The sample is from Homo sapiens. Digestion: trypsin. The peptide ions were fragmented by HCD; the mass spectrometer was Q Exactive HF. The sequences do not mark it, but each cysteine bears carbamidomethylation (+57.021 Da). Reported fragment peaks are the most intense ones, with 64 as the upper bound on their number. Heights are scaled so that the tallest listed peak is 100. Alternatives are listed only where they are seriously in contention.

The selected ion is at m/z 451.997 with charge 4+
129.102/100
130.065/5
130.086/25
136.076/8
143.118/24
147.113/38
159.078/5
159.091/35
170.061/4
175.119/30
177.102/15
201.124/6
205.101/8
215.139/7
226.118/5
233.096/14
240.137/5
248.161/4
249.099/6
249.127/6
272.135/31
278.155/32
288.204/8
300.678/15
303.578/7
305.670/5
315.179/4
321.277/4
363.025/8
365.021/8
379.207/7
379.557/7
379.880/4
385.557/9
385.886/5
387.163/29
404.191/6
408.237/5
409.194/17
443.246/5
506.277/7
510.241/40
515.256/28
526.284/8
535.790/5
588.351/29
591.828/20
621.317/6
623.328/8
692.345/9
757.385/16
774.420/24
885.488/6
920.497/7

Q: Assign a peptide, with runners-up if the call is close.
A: RDDKIEKPSLLTMMK
Estimated confidence: 99%

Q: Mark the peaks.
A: {"129.102": "y1-H2O", "510.241": "y4", "147.113": "y1", "278.155": "y2", "272.135": "b2", "387.163": "b3", "515.256": "b4", "130.086": "y1-NH3", "591.828": "b10++", "409.194": "y3", "757.385": "b6", "233.096": "internal TM", "526.284": "b9-H2O++", "205.101": "y3++", "623.328": "y5", "215.139": "internal LT", "920.497": "y8", "201.124": "internal SL", "249.127": "b4-H2O++", "885.488": "b7", "443.246": "b7++", "305.670": "b5-H2O++"}

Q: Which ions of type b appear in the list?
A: b2, b3, b4, b6, b7 and b10.

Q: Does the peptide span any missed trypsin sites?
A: Missed cleavages: 2; C-terminal to R1 and K4.

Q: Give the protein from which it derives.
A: Protein S100-A7 (S100A7, P31151), residues 23 to 37.